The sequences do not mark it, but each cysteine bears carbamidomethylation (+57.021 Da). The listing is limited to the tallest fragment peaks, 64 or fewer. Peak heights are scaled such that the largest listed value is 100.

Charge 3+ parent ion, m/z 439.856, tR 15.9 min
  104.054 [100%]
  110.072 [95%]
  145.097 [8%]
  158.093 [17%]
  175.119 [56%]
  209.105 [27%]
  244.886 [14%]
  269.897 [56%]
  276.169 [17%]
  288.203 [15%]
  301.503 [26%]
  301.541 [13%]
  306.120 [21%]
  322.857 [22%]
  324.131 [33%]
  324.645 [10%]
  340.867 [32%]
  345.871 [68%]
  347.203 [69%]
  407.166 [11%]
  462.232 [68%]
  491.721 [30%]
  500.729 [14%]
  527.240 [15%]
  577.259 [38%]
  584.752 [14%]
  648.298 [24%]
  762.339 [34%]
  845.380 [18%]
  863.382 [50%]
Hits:
- MDAHTNADDATR | almost certain
Modifications: none; Chemical formula: C50H80N18O22S; Share of listed intensity explained: 72%; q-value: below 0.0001; Protein match: Pyruvate dehydrogenase (Acetyl-transferring) E1 component subunit alpha (pdhA, A0ABY6IHU1); Taxon: Streptomyces peucetius; Precursor neutral mass: 1316.546 Da; Residues the ladder does not order: M1-A3
Interpreted peaks: 104.054 immonium M, 110.072 immonium H, 158.093 y1-NH3, 175.119 y1, 209.105 int AH, 276.169 y2, 324.131 int DAH, 324.645 y6++, 347.203 y3, 462.232 y4, 491.721 y9-H2O++, 500.729 y9++, 527.240 y10-H2O++, 577.259 y5, 584.752 y11-H2O++, 648.298 y6, 762.339 y7, 845.380 y8-H2O, 863.382 y8

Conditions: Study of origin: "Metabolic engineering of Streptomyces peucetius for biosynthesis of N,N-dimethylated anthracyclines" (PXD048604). Material from Streptomyces peucetius subsp. caesius was analysed. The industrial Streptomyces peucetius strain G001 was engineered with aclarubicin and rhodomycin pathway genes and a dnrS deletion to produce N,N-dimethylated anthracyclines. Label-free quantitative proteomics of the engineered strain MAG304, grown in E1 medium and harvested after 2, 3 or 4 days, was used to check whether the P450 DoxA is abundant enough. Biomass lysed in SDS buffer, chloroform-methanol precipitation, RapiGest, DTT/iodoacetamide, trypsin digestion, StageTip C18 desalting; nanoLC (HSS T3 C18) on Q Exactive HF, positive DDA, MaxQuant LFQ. The proteins underwent trypsin digestion. Tandem mass spectra were obtained on Q Exactive HF by means of HCD fragmentation.